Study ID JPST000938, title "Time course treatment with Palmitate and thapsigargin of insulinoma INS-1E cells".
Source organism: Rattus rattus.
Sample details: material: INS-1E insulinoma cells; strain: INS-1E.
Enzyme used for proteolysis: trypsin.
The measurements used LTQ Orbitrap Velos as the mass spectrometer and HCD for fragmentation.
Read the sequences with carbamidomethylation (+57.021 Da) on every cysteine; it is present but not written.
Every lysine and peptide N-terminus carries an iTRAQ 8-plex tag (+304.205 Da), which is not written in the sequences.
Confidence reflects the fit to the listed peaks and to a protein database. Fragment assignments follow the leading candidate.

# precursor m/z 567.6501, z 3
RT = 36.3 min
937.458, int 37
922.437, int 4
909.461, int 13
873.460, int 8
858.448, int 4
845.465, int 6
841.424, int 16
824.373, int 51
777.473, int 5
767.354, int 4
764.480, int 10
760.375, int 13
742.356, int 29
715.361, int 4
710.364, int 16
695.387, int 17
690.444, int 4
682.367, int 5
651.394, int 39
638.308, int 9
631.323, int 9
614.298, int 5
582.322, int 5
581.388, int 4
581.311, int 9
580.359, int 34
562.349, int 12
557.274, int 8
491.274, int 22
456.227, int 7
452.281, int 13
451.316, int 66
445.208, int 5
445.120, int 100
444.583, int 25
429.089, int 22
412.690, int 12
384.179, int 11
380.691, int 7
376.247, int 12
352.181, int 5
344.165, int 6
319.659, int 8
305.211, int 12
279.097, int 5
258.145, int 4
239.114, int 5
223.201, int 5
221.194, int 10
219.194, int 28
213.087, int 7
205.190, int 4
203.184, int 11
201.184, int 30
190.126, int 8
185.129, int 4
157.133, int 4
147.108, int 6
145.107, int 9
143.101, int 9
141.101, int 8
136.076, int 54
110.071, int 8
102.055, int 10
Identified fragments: 451.32: y1; 580.36: y2; 651.39: y3; 764.48: y4; 376.25: b1; 491.27: b2; 638.31: b3; 767.35: b4; 824.37: b5; 937.46: b6; 562.35: y2-18; 760.38: b5-64; 873.46: b6-64; 909.46: a6; 102.06: Imm-E; 305.21: whole tag
Putative peptide: ADM[Oxidation]EGLIAEK
Probability correct: 0.99
Modifications: oxidation on M3
Share of listed intensity explained: 37%
Bonds covered: 9 of 9
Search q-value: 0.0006
Protein: Golgin subfamily A member 4 (Golga4, Q5U4E6)